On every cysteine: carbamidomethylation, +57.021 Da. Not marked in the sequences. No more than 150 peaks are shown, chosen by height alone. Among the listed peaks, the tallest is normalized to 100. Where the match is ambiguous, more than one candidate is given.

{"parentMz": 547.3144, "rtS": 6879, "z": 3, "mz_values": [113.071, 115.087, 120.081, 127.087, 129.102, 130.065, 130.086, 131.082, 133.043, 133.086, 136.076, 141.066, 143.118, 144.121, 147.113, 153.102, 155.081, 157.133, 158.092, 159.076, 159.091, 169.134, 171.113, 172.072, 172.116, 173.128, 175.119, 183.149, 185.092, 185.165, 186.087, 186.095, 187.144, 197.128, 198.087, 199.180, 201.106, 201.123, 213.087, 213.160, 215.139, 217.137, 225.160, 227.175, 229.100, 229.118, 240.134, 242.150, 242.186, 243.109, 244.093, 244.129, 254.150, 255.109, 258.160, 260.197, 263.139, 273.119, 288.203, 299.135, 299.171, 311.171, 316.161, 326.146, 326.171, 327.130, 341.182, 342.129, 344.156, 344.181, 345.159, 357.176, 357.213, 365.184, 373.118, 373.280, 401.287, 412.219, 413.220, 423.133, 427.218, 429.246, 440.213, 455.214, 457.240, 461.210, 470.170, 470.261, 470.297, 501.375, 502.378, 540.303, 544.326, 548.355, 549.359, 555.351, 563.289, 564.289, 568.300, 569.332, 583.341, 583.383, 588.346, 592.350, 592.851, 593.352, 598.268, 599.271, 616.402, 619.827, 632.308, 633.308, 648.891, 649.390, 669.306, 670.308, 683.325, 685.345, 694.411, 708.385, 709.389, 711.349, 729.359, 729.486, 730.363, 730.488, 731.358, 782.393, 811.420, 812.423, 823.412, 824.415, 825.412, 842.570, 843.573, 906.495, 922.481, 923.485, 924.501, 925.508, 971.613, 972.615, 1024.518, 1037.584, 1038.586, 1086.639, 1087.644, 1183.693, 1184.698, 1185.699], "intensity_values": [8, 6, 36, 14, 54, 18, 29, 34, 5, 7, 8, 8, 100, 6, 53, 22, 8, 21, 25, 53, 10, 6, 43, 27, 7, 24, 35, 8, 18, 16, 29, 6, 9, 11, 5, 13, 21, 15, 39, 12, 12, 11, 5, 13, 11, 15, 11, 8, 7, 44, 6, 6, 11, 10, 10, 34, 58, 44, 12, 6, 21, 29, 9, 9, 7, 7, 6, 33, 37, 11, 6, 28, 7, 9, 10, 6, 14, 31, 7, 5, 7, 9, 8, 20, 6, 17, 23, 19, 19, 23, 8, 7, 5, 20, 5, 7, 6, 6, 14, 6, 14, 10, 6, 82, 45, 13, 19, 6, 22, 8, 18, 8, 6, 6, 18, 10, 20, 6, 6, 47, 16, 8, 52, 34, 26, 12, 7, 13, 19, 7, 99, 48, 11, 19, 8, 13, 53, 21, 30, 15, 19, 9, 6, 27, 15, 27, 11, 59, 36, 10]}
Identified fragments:
m/z 147.113: y1
m/z 260.197: y2
m/z 373.280: y3
m/z 187.144: y3^2+
m/z 501.375: y4
m/z 616.402: y5
m/z 729.486: y6
m/z 842.570: y7
m/z 971.613: y8
m/z 1086.639: y9
m/z 1183.693: y10
m/z 592.350: y10^2+
m/z 648.891: y11^2+
m/z 159.076: b2
m/z 273.119: b3
m/z 344.156: b4
m/z 457.240: b5
m/z 129.102: y1-H2O
m/z 130.086: y1-NH3
m/z 242.186: y2-H2O
m/z 583.341: y10-H2O^2+
m/z 141.066: b2-H2O
m/z 255.109: b3-H2O
m/z 326.146: b4-H2O
m/z 327.130: b4-NH3
m/z 440.213: b5-NH3
m/z 131.082: a2
m/z 316.161: a4
m/z 429.246: a5
m/z 243.109: GNA internal
m/z 299.171: NAI internal
m/z 326.171: IPD internal
m/z 342.129: PDE internal
m/z 357.213: LDK internal
m/z 455.214: IPDE internal
m/z 470.297: LLDK internal
m/z 568.300: PDELL internal
m/z 683.325: PDELLD internal
m/z 345.159: b4 isotope
m/z 502.378: y4 isotope
m/z 592.851: y10^2+ isotope
m/z 593.352: y10^2+ 2nd isotope
m/z 649.390: y11^2+ isotope
m/z 730.488: y6 isotope
m/z 843.573: y7 isotope
m/z 972.615: y8 isotope
m/z 1087.644: y9 isotope
m/z 1184.698: y10 isotope
m/z 1185.699: y10 2nd isotope
Call: TGNAIPDELLDKLIK
Conf.: confident
PTMs: none
Calculated mass: 1638.9192 Da
Error: +1.3 ppm
Intensity explained: 38%
Backbone bonds with an ion: 13 of 14
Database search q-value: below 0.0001
Taxon: Dicentrarchus labrax

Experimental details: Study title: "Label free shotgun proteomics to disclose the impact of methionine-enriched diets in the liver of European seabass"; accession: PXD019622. organism=Dicentrarchus labrax. The sample: material: liver; time: 85 days of feeding. Digestion enzyme: trypsin. The instrument in this experiment was Q Exactive.